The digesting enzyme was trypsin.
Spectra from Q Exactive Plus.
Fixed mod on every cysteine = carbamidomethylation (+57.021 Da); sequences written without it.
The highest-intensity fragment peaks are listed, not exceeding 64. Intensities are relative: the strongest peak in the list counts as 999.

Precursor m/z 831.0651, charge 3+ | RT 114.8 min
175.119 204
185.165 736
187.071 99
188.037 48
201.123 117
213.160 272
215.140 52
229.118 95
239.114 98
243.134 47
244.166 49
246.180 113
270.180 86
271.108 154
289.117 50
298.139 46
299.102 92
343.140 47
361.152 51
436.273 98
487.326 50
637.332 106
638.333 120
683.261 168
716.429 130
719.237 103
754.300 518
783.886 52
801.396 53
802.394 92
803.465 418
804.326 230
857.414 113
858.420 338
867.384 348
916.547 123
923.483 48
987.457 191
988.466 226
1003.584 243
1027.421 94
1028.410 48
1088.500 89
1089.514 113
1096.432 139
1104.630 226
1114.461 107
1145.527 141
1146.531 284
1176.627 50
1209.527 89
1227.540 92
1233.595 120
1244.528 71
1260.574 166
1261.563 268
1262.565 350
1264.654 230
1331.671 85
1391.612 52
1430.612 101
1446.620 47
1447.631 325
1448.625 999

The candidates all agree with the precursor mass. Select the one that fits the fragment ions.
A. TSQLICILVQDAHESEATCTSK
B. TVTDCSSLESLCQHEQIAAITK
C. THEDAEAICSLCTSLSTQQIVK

Candidate C. b and y ions matched to peaks: 0 for A, 1 for B and 16 for C.

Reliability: secure
Matched peaks: b2 = 239.114 | y4++ = 244.166 | y2 = 246.180 | internal ICS = 361.152 | y4 = 487.326 | b6 = 683.261 | y6 = 716.429 | b7 = 754.300 | y7 = 803.465 | b8 = 867.384 | y8 = 916.547 | y9 = 1003.584 | b9 = 1027.421 | b10-H2O = 1096.432 | y10 = 1104.630 | b10 = 1114.461 | b11-H2O = 1209.527 | b11 = 1227.540 | y11 = 1264.654